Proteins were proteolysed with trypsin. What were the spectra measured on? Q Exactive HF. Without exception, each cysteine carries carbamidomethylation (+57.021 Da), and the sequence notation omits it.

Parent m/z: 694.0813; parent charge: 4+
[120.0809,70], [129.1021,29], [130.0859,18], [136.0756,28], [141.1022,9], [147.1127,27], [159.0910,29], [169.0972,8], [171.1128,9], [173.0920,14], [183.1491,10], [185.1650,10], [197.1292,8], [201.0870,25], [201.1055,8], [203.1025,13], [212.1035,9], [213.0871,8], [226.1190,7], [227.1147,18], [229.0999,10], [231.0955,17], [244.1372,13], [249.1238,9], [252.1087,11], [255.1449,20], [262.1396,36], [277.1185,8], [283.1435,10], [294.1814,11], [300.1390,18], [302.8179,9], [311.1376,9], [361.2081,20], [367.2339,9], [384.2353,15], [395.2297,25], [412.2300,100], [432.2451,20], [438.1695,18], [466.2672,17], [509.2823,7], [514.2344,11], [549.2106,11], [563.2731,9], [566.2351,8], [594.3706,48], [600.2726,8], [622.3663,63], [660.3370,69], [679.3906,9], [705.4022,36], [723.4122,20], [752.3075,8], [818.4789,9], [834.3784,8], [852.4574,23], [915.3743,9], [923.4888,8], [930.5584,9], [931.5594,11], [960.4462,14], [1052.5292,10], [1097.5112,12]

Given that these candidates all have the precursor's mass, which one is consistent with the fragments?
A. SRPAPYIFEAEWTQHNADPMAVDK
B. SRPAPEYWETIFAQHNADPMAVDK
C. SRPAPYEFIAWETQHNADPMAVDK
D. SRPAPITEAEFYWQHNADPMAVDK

Answer D: SRPAPITEAEFYWQHNADPMAVDK.

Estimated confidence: 0.99
Peak identities:
* 147.11 = y1
* 262.14 = y2
* 361.21 = y3
* 432.25 = y4
* 660.34 = y6
* 960.45 = y9
* 1097.51 = y10
* 244.14 = b2
* 412.23 = b4
* 509.28 = b5
* 255.14 = b5++
* 622.37 = b6
* 723.41 = b7
* 852.46 = b8
* 923.49 = b9
* 1052.53 = b10
* 129.10 = y1-H2O
* 130.09 = y1-NH3
* 227.11 = b2-NH3
* 705.40 = b7-H2O
* 384.24 = a4
* 594.37 = a6
* 141.10 = internal PA-CO
* 169.10 = internal PA
* 171.11 = internal AV
* 173.09 = internal EA-CO
* 201.09 = internal EA
* 201.11 = internal PM-CO
* 203.10 = internal TE-CO
* 213.09 = internal DP
* 229.10 = internal PM
* 231.10 = internal TE
* 249.12 = internal EF-CO
* 252.11 = internal HN
* 277.12 = internal EF
* 283.14 = internal FY-CO
* 300.14 = internal PMA
* 311.14 = internal FY
* 438.17 = internal HNAD
* 514.23 = internal PMAVD
* 120.08 = imm(F)
* 136.08 = imm(Y)
* 159.09 = imm(W)